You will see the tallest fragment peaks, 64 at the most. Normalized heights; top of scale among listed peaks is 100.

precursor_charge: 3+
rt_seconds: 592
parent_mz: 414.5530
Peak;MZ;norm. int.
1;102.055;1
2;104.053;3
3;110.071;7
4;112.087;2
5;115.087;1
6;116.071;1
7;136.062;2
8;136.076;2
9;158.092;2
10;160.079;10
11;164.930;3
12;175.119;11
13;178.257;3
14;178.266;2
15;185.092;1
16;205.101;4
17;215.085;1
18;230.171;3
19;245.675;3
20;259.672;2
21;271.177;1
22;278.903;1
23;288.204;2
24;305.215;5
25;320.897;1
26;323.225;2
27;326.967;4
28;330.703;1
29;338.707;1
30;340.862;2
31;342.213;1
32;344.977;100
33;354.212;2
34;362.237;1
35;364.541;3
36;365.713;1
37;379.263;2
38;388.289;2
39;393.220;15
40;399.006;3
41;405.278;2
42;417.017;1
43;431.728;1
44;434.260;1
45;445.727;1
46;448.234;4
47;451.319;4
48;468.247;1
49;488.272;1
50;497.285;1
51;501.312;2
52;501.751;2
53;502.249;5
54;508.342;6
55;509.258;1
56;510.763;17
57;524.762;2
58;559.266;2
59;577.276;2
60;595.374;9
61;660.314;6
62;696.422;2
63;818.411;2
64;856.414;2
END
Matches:
  [TMTpro]-GRM[Oxidation]EC[Carbamidomethyl]IR	0.90
PTMs: a TMTpro tag on the N-terminus, oxidation on M3 and carbamidomethylation on C5; Theoretical neutral mass: 1240.6341 Da; Error: +2.5 ppm; Explained intensity: 21%; Bond coverage: 6 of 6; Measured neutral mass: 1240.637 Da
Matched peaks:
  102.06 E immonium
  104.05 M immonium
  112.09 R-NH3 immonium
  158.09 y1-NH3+
  175.12 y1+
  259.67 b2++
  271.18 y2-NH3+
  288.20 y2+
  305.22 whole tag
  362.24 b1+
  393.22 precursor-CH4SO+++
  448.23 y3+
  501.31 b2-NH3+
  559.27 y4-H2O+
  577.28 y4+
  660.31 y5-CH4SO+

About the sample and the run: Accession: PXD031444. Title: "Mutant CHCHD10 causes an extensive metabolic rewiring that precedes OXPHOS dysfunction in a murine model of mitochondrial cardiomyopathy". organism=Mus musculus. Sample details: material: heart. Enzyme: trypsin. The measurements used Orbitrap Fusion Lumos as the mass spectrometer and HCD for fragmentation.